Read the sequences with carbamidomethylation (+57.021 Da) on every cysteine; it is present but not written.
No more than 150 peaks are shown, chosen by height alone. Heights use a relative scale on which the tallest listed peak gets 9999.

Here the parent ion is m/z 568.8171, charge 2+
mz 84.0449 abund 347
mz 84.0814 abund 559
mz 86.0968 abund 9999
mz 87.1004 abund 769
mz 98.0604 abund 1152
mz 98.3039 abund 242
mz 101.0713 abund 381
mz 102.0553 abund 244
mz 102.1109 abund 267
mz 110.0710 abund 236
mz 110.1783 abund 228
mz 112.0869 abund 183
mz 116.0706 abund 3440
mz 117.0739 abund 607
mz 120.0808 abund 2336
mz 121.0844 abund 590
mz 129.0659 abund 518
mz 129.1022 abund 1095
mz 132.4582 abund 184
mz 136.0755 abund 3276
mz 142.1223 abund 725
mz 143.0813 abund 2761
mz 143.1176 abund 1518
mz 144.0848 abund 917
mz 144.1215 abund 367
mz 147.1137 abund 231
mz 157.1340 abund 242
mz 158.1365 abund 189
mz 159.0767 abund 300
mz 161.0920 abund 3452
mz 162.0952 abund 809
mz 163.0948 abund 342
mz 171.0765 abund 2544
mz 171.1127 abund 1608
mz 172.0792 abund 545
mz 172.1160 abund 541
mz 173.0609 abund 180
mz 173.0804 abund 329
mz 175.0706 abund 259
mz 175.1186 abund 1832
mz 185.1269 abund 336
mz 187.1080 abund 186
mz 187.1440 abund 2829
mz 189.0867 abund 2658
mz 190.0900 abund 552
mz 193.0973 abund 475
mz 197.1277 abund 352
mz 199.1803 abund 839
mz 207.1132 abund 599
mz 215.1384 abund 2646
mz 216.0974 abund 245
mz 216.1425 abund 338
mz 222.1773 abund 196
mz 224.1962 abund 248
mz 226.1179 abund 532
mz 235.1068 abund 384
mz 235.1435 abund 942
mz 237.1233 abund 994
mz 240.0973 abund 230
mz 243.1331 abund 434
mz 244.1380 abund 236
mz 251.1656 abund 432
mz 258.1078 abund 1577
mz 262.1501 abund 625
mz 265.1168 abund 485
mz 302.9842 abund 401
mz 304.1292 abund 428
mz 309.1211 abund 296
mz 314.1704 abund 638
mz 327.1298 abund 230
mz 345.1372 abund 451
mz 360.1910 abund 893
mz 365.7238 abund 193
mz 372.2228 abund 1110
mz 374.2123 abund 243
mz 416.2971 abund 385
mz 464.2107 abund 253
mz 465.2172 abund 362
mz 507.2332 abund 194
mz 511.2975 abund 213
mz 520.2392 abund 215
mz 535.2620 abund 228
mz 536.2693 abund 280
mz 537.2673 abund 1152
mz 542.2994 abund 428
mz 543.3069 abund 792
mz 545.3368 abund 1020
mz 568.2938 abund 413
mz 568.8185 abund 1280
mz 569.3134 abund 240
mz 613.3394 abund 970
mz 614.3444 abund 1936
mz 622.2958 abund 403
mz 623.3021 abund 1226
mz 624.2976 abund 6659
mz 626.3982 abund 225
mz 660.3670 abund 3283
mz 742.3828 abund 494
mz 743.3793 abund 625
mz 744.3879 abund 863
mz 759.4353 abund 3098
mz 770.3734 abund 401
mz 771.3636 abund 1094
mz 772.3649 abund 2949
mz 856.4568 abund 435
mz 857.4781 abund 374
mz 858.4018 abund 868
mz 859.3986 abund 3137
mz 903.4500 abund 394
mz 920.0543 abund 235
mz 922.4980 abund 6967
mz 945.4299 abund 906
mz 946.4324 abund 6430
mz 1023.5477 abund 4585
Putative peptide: ITYVDEKLR
P(correct): 99%
Other possibilities: -
Molecular formula: C51H85N13O16; Share of listed intensity explained: 35%; Bonds covered: 7 of 8; Measured neutral mass: 1135.620 Da
Explained peaks:
y1 175.1186
y3 416.2971
y4 545.3368
y5 660.3670
y6 759.4353
y7 922.4980
y8 1023.5477
b2 215.1384
b2-H2O 197.1277
b3-H2O 360.1910
a2 187.1440
precursor 2+ 568.8185
immonium E-H2O 84.0449
immonium K-NH3 84.0814
immonium L/I 86.0968
immonium E 102.0553
immonium R-NH3 112.0869
immonium Y 136.0755
immonium L/I isotope 87.1004
b2 isotope 216.1425

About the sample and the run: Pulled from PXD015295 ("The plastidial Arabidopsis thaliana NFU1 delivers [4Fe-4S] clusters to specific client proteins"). The sample was sourced from Arabidopsis thaliana. Sample details: material: seedlings; time: 14 days; extract: anti-GFP co-immunoprecipitate. Proteolysis was carried out with trypsin. Recorded on Q Exactive. These are deconvoluted peaks, so an ion of higher charge, the precursor included, can appear at its 1+ m/z.